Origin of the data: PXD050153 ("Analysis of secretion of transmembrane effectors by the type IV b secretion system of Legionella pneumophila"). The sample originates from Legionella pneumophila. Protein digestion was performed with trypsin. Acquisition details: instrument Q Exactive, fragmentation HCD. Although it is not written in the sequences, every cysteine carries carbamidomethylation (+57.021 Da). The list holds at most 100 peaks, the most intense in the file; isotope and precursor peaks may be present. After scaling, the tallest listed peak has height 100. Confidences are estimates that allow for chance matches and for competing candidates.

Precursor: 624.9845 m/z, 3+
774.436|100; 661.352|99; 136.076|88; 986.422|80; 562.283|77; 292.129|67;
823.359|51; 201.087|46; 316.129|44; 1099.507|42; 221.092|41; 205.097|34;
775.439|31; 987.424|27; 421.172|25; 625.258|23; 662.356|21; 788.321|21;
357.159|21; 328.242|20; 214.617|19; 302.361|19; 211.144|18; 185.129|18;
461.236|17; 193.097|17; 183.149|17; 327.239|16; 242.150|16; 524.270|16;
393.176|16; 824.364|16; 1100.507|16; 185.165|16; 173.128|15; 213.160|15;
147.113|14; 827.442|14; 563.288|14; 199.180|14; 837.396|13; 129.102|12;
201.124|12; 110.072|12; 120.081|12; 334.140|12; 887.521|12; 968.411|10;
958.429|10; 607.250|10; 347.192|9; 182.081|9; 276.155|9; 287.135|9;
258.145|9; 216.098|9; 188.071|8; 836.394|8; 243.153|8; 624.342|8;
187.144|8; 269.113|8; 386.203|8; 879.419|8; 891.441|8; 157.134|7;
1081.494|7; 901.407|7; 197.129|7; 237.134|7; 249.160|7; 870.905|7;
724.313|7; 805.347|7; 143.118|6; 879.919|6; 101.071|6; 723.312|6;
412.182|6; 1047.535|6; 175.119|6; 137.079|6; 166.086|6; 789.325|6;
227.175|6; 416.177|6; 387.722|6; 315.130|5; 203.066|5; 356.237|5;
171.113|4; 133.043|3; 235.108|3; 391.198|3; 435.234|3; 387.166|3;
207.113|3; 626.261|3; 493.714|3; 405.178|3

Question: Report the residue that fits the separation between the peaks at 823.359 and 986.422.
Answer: Taking the difference yields 163.063, in agreement with tyrosine (Y), residue mass 163.063.

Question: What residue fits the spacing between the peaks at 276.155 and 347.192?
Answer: The separation is 71.037, consistent with alanine (A) at residue mass 71.037.

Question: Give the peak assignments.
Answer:
immonium H	110.072
y1-H2O	129.102
immonium Y	136.076
immonium Y iso1	137.079
y1	147.113
a2	171.113
internal VT-CO	173.128
internal IV-CO	185.165
internal II-CO	199.180
internal AE	201.087
internal VT	201.124
internal IV	213.160
internal TN	216.098
internal II	227.175
internal HV	237.134
y2-H2O	258.145
y2	276.155
internal TNA	287.135
internal NAE	315.130
y3	347.192
internal VTNA	386.203
y7 2+	387.722
b8 2+	412.182
internal TNAE	416.177
b4	435.234
y4	461.236
b9 2+	493.714
y5	562.283
y5 iso1	563.288
y6	661.352
y6 iso1	662.356
y7	774.436
y7 iso1	775.439
b8-H2O	805.347
b8	823.359
b8 iso1	824.364
y8	887.521
a9	958.429
b9-H2O	968.411
b9	986.422
b9 iso1	987.424
b10-H2O	1081.494
b10	1099.507
b10 iso1	1100.507

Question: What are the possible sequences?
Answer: TPHVDTGDYIIVTNAEK
Confidence: 99%

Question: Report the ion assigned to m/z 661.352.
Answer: m/z 661.352 is identified as y6, representing the last 6 residues (VTNAEK), charge 1+.

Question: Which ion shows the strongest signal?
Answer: For m/z 774.436, the assignment is y7: the last 7 residues (IVTNAEK), charge 1+.

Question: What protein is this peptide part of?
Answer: Large ribosomal subunit protein uL13 (rplM, Q5ZS12), residues 45 to 61.

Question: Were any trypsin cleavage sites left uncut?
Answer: No site was missed.